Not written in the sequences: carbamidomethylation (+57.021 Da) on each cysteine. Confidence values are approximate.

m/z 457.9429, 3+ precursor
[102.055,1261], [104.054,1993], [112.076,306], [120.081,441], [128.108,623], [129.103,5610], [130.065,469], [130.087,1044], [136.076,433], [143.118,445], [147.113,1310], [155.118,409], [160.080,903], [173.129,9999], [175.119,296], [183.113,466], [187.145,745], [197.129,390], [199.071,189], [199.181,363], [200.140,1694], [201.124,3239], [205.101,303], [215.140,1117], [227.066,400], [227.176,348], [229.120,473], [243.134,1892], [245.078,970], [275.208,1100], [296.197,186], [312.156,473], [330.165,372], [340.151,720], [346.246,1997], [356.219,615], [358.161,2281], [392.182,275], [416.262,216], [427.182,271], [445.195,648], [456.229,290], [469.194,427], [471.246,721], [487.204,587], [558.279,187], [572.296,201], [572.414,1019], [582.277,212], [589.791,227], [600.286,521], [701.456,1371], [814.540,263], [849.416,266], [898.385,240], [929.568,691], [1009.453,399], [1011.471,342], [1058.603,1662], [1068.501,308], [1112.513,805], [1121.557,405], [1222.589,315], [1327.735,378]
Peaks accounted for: imm. E = 102.055, y1-H2O = 129.103, y1-NH3 = 130.087, y1 = 147.113, a2 = 173.129, b2-H2O = 183.113, int. LI-CO = 199.181, int. AK = 200.140, b2 = 201.124, int. IE-CO = 215.140, int. ED-H2O = 227.066, int. LI = 227.176, int. DI = 229.120, int. IE = 243.134, int. ED = 245.078, y2 = 275.208, b3-H2O = 296.197, int. SIE-H2O = 312.156, int. SIE = 330.165, int. IED-H2O = 340.151, y3 = 346.246, int. IEL = 356.219, int. IED = 358.161, int. SIED = 445.195, int. IEDI = 471.246, int. EDIE = 487.204, b5 = 558.279, y5 = 572.414, y6 = 701.456, y7 = 814.540, y8 = 929.568, y9 = 1058.603
Plausible peptides: {"ISIEDIELIAKK": "99%"}
Theoretical neutral mass: 1370.8021 Da; Intensity explained: 76%; Bond coverage: 9 of 11; Residues the ladder does not order: I1-S2

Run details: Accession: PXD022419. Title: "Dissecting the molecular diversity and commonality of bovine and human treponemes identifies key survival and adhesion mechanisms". Sample details: material: cell pellet. Enzymatic digestion was performed using trypsin. The measurements were made on Q Exactive.